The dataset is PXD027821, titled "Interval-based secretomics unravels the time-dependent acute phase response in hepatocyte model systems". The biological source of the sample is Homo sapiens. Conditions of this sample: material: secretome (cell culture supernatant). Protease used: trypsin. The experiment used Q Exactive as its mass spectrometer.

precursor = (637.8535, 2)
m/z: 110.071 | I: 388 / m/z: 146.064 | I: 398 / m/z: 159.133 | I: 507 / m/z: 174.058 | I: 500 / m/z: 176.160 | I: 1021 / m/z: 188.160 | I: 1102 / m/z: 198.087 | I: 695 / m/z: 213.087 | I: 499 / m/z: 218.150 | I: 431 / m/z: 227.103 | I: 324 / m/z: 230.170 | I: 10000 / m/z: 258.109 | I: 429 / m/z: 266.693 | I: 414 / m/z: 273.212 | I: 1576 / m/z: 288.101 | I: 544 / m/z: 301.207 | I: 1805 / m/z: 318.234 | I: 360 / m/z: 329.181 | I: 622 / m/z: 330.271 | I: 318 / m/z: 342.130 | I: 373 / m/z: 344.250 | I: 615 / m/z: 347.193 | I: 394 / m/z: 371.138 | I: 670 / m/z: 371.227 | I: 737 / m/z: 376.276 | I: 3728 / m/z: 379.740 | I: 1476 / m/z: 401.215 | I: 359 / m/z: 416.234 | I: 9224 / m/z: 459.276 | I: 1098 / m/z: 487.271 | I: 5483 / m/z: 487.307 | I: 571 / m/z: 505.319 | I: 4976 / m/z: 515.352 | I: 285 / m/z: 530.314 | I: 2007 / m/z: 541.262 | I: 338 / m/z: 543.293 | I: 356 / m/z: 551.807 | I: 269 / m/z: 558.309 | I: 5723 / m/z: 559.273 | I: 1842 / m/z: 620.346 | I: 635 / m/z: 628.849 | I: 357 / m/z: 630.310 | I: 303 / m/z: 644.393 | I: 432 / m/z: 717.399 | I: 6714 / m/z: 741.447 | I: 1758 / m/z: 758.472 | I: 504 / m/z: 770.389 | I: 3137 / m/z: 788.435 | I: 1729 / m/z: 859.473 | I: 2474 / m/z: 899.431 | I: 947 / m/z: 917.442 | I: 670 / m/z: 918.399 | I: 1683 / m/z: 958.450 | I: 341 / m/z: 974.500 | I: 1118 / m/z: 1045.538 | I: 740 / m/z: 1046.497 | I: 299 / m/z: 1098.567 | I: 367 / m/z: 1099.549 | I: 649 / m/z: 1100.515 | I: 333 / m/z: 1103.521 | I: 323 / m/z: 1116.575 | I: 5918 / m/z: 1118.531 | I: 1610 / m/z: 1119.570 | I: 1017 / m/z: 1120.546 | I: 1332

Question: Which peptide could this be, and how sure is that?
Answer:
#1 [+229.1629]-ADAAPDEK[+229.1629] | almost certain, 99%

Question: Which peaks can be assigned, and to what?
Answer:
230.170: tag ion
416.234: b2
717.399: y4
558.309: b4
487.271: b3
505.319: y2
376.276: y1
770.389: b6
859.473: y6
530.314: a4
301.207: b1
788.435: y5
273.212: a1
974.500: y7
459.276: a3
899.431: b7
620.346: y3
487.307: y2-18
213.087: int(PD)
258.109: int(DAA)
342.130: int(PDE)
628.849: precursor-18(2+)

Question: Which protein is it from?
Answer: Polymeric immunoglobulin receptor (PIGR, P01833), residues 578 to 585.

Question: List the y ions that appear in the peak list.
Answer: y1, y2, y3, y4, y5, y6 and y7.

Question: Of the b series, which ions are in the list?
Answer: b1, b2, b3, b4, b6 and b7.